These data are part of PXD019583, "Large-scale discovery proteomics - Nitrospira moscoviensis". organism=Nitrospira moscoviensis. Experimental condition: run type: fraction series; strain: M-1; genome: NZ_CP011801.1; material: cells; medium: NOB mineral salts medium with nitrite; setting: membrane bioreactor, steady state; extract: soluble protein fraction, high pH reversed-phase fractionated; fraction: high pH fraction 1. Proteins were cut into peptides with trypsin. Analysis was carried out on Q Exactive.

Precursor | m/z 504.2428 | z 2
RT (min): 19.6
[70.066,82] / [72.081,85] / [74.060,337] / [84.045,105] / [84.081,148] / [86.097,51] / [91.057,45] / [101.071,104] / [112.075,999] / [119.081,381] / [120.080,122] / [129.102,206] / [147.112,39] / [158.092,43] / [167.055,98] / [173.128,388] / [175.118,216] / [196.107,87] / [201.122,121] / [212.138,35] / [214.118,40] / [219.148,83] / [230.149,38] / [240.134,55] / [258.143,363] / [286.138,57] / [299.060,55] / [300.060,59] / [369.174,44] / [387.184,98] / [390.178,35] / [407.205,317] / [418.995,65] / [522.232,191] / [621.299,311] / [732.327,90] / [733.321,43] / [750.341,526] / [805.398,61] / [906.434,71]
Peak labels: y1+ +R at 175.118, y3+ +TM at 407.205, y4+ +D at 522.232, y5+ +V at 621.299, y6+ +E at 750.341, y7+ +K(fo) at 906.434, b2+ +TK(fo) at 258.143, b3+ +E at 387.184, y1-NH3+ at 158.092, y3-NH3+ at 390.178, y6-H2O+ at 732.327, y6-NH3+ at 733.321, b2-H2O+ at 240.134, b3-H2O+ at 369.174, a1+ at 74.060, a2+ at 230.149, int K(fo)E at 286.138, immonium V at 72.081, immonium E-H2O at 84.045
Proposed peptides: {"TK(fo)EVDTMR": "75%", "(fo)-TKEVDTMR": "10%"}
Too few site-determining ions to place the modification firmly.
Precursor neutral mass: 1006.471 Da